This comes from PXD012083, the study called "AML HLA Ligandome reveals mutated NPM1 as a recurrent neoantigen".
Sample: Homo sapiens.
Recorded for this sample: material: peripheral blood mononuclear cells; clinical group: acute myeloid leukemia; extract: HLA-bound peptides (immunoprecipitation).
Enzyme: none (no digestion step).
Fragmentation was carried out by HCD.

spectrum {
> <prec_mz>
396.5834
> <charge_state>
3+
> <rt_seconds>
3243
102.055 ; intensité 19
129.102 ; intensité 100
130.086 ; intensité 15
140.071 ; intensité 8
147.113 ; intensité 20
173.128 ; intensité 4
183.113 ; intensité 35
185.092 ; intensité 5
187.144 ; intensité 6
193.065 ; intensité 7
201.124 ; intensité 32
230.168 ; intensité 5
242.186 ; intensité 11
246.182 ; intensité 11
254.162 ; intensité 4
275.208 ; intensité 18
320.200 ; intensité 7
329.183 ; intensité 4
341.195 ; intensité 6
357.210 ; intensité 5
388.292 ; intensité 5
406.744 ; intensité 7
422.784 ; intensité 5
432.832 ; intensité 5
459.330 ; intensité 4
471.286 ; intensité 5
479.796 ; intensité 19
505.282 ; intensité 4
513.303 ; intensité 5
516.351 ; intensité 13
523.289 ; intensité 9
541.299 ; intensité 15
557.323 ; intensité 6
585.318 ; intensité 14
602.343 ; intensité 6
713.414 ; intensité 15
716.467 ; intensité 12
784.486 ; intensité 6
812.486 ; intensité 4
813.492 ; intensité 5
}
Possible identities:
- ETLKSLGALKK - 0.99
Chemical formula: C53H98N14O16 | Calculated mass: 1186.7285 Da | Matched intensity: 49% | Bond coverage: 7 of 10 | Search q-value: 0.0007 | Protein: Transducin beta-like protein 2 (TBL2, Q9Y4P3) | Residues: 437-447 | Species: Homo sapiens
Peak labels:
  129.102 y1-H2O
  147.113 y1
  102.055 a1
  275.208 y2
  130.086 y1-NH3
  541.299 b5-H2O
  516.351 y5
  716.467 y7
  388.292 y3
  422.784 y8++
  230.168 y4++
  459.330 y4
  329.183 internal SLGA